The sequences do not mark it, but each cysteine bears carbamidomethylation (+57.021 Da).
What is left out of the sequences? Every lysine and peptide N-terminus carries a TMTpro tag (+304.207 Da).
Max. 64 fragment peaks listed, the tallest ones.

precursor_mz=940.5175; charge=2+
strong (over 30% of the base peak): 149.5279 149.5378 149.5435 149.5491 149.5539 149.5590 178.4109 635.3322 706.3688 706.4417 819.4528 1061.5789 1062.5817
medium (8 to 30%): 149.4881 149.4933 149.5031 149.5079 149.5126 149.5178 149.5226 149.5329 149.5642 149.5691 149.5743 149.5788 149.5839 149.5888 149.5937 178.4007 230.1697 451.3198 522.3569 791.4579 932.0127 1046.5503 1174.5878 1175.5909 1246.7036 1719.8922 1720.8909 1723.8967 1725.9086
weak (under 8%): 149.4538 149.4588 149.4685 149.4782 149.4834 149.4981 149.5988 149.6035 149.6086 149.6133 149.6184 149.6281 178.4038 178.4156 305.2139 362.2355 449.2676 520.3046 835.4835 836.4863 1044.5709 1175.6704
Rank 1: GSADALPEEPSAK (prob. 99%)
Chemical formula: C69[13C]14H136N16[15N]4O28 | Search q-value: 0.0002 | Protein match: Ubiquitin carboxyl-terminal hydrolase 14 (USP14, P54578) | Protein positions: 73-85 | Observed mass: 1879.020 Da | Cleavage: one end was not made by the enzyme | Order not shown by the fragments: P7-E8, P10-S11
Identified fragments:
cleaved tag	305.2139
b1	362.2355
b2	449.2676
y1	451.3198
b3	520.3046
y2	522.3569
b4	635.3322
b5	706.3688
y4	706.4417
a6	791.4579
b6	819.4528
y5	835.4835
y5+i	836.4863
y7	1061.5789
b9	1174.5878

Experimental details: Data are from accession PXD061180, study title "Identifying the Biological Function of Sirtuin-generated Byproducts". Sample species: Homo sapiens. Sample conditions: strain: HCT116; material: cell lysate; extract: soluble fraction after 48-58 °C heat gradient; multiplexed treatments: water control, O-acetyl-ADP-ribose, ADP-ribose, nicotinamide, NAD, AMP (1 mM each). Cleavage enzyme: trypsin. Recorded with HCD fragmentation (instrument: Orbitrap Fusion Lumos).